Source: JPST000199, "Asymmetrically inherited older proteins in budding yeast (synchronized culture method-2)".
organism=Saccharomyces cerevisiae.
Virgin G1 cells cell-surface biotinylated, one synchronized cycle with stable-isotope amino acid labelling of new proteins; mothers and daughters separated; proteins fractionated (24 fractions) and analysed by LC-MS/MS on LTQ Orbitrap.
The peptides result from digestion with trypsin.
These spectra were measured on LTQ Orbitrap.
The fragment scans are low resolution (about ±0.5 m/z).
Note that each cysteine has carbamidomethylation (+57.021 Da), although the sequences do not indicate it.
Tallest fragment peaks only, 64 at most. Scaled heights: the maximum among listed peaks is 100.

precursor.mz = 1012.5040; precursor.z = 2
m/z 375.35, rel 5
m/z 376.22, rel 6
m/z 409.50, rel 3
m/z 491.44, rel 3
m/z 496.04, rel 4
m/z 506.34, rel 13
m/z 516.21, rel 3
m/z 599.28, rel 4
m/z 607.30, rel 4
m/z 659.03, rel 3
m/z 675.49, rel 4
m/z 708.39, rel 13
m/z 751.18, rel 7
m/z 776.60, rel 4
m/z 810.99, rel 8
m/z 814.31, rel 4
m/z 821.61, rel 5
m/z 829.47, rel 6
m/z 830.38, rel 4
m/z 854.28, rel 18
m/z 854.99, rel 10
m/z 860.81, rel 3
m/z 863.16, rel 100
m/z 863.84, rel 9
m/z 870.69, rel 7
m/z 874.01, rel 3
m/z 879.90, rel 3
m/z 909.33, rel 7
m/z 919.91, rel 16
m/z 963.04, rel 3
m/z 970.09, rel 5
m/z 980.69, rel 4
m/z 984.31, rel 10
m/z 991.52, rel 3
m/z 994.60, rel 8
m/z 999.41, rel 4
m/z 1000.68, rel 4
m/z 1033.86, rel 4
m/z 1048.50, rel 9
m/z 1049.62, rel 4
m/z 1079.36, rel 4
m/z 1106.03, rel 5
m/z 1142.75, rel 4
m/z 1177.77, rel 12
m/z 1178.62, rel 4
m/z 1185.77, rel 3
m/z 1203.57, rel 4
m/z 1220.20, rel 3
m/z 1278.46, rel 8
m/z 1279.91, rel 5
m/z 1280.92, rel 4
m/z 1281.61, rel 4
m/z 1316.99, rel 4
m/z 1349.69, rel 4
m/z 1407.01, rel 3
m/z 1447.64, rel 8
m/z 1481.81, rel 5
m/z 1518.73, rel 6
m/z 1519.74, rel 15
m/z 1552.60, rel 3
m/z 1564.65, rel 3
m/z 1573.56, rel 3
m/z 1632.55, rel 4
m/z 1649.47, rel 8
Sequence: GELPFMATENIIMAMVEK, 99%
Mods: none; Chemical formula: C89H146N20O27S3; Theoretical neutral mass: 2022.9828 Da; Precursor mass error: +5.2 ppm; Backbone bonds with an ion: 12 of 17; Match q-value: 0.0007; Protein: Adenylosuccinate lyase (ADE13, Q05911); Position in protein: 372-389; Taxon: Saccharomyces cerevisiae; Precursor neutral mass: 2022.993 Da; Stretches of unproven order: P4-M6, N10-I11, V16-K18
Interpreted peaks:
y3	375.35
y4	506.34
y6	708.39
y7	821.61
b8-H2O	829.47
y15++	863.16
y16++	919.91
y17++	984.31
y9	1048.50
y9 isotope	1049.62
y10	1177.77
y10 isotope	1178.62
b11	1203.57
y11	1278.46
y12	1349.69
b13	1447.64
b14	1518.73